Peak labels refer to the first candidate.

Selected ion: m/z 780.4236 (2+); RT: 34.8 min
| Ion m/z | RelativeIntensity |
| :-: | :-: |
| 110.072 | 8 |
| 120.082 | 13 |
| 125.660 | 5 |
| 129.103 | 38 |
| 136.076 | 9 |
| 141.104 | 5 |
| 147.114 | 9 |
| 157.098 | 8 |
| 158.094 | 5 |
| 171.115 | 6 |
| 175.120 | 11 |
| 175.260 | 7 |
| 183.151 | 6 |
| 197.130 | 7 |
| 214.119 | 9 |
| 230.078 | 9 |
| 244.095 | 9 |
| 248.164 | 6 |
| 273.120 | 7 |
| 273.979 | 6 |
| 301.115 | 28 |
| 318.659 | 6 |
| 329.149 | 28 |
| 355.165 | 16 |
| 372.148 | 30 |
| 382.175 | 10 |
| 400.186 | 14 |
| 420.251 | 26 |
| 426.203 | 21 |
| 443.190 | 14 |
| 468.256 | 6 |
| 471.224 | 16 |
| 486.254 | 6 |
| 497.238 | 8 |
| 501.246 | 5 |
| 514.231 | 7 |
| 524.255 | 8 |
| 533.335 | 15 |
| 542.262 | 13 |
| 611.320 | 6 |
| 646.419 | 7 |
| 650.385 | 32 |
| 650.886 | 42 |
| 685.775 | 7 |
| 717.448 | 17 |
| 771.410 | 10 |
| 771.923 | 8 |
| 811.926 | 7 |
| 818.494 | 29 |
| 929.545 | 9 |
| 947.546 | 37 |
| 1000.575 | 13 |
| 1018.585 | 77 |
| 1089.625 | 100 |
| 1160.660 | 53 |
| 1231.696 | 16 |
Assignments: 1089.625 is y11 | 1018.585 is y10 | 1160.660 is y12 | 129.103 is a2 | 947.546 is y9 | 818.494 is y8 | 301.115 is int. GGDA | 329.149 is b4 | 420.251 is y4 | 717.448 is y7 | 471.224 is b6 | 1231.696 is y13 | 533.335 is y5 | 400.186 is b5 | 1000.575 is y10-H2O | 542.262 is b7 | 771.410 is precursor-H2O++ | 382.175 is b5-H2O | 214.119 is b3 | 244.095 is int. GDA | 147.114 is y1 | 230.078 is int. GGD | 929.545 is y9-H2O | 524.255 is b7-H2O | 157.098 is b2 | 646.419 is y6 | 248.164 is y2
Best hit: VGGDAAAAETALLTATK
Confidence: 0.99
Other possibilities: none in contention
Modifications: none
Elemental formula: C66H114N18O25
Calculated mass: 1558.8203 Da
Mass error: +7.9 ppm
Bonds covered: 14 of 16
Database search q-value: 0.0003
Protein: Small ribosomal subunit protein bS20 (rpsT, A0A4P6HLR1)
Cleavage: one end was not made by the enzyme

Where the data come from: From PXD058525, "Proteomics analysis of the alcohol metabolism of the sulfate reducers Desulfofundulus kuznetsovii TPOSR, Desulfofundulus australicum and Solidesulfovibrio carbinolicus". Sample conditions: material: cells; genotype: wild type; treatment: electron donor: ethanol; dose: 20 mM; medium: sulfate basal medium with cobalt and vitamin B12; time: mid-exponential phase. Proteolysis was carried out with trypsin. The instrument was Orbitrap Exploris 480, and the fragmentation method was HCD.